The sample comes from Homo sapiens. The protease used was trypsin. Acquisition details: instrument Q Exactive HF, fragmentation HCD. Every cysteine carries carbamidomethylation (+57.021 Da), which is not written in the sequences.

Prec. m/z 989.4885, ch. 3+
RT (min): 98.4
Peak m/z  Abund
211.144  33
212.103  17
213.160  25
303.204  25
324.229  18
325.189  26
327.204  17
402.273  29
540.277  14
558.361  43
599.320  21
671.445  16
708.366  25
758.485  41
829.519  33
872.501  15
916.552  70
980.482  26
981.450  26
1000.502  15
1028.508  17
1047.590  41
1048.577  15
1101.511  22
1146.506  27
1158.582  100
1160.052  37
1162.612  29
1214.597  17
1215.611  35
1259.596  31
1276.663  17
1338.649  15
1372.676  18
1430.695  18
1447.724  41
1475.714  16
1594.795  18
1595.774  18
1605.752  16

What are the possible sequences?
ASPGNLSQFEDILFGNNDMSASIGVVGVK 99%

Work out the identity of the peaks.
[(303.204, "y3"), (402.273, "y4"), (558.361, "y6"), (671.445, "y7"), (758.485, "y8"), (829.519, "y9"), (916.552, "y10"), (1047.590, "y11"), (1162.612, "y12"), (1276.663, "y13"), (1447.724, "y15"), (1594.795, "y16"), (540.277, "b6"), (1146.506, "b11"), (1259.596, "b12"), (1372.676, "b13"), (1430.695, "y15-NH3")]

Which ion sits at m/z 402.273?
The m/z 402.273 peak is y4, meaning the last 4 residues (VGVK), charge 1+.

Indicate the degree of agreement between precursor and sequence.
That is an error of -1.8 ppm, since the calculated m/z is 989.4903.